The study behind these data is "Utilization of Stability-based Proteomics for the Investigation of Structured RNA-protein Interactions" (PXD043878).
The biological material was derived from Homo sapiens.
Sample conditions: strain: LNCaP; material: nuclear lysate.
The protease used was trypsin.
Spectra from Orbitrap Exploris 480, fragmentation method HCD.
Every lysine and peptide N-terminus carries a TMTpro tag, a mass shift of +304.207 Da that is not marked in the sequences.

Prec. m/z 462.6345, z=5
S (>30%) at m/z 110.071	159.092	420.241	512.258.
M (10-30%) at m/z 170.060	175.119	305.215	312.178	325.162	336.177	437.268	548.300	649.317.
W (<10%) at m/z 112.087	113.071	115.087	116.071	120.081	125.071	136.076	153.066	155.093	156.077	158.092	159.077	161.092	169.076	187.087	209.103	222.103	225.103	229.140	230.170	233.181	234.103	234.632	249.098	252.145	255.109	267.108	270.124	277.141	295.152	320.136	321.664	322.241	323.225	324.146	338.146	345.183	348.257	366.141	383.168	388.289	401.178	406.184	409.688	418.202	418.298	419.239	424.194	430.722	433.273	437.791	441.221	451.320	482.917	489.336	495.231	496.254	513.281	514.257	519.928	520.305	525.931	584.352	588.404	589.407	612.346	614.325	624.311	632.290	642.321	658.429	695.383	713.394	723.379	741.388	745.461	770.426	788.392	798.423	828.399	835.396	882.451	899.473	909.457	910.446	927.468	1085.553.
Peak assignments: immonium H (110.071), immonium R-17 (112.087), y1-17 (158.092), immonium W (159.092), y1 (175.119), internal-HA (209.103), internal-EH-18 (249.098), internal-EH (267.108), y2-17 (295.152), whole tag (305.215), y2 (312.178), internal-HAE-18 (320.136), internal-WH (324.146), y5^2+ (325.162), internal-HAE (338.146), internal-EDR-18 (383.168), internal-EDR (401.178), y6-17^2+ (409.688), y6^2+ (418.202), b1 (420.241), y3-17 (424.194), y3 (441.221), y11^3+ (482.917), y4-17 (495.231), y4 (512.258), internal-DRIQ (513.281), a2 (520.305), y12^3+ (525.931), b2 (548.300), y5-17 (632.290), y5 (649.317), y12^2+ (788.392), y6 (835.396)
Proposed peptide: DQWEDRIQVWHAEHR
How sure: confident
Also possible: none
Formula: C96[13C]7H150N30[15N]2O29
Theoretical neutral mass: 2308.1422 Da
Precursor mass error: -2.6 ppm
From protein: Ezrin (EZR, P15311)
Organism: Homo sapiens
Order not fixed by the main ion series: D5-V9